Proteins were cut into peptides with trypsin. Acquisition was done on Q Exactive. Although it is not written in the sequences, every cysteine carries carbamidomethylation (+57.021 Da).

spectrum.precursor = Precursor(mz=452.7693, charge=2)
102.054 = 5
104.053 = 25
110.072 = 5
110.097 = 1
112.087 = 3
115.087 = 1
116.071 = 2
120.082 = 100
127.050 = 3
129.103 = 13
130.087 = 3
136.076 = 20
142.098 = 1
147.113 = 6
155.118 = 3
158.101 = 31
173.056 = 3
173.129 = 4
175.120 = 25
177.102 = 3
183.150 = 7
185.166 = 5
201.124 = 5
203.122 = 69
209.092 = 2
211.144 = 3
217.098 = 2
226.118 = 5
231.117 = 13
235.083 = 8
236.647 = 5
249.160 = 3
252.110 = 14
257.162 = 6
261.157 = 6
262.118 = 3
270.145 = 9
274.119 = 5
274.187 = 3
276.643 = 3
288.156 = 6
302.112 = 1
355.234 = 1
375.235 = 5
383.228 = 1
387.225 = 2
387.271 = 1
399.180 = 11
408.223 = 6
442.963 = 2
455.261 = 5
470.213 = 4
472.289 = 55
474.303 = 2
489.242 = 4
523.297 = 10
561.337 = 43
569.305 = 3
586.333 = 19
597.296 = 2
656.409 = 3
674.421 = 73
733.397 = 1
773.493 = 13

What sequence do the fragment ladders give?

The neutral mass of the precursor (m/z 452.7693, 2+) is 903.524 Da.

The y series goes from the C-terminus, and its starting value is water plus a proton (19.018):
y1 175.120: +156.102 = R
y2 274.187: +99.067 = V
y3 387.271: +113.084 = L/I
y4 474.303: +87.032 = S
y5 561.337: +87.034 = S
y6 674.421: +113.084 = L/I
y7 773.493: +99.072 = V
From the final y ion to the full peptide (MH+): 131.04 = M

With a calculated mass of 903.521 Da, MVISSLVR is the matched peptide. Caveat: nothing in these steps tells L from I.

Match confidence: confident
Matched peaks: {"y6+": 674.421, "a2+": 203.122, "y5+": 561.337, "immonium M": 104.053, "y1+": 175.120, "y7+": 773.493, "b2+": 231.117, "ISS-H2O internal": 270.145, "y2-NH3+": 257.162, "ISS internal": 288.156, "y2+": 274.187, "immonium R-NH3": 112.087, "y6-H2O+": 656.409, "y4+": 474.303, "VISS internal": 387.225, "y3+": 387.271}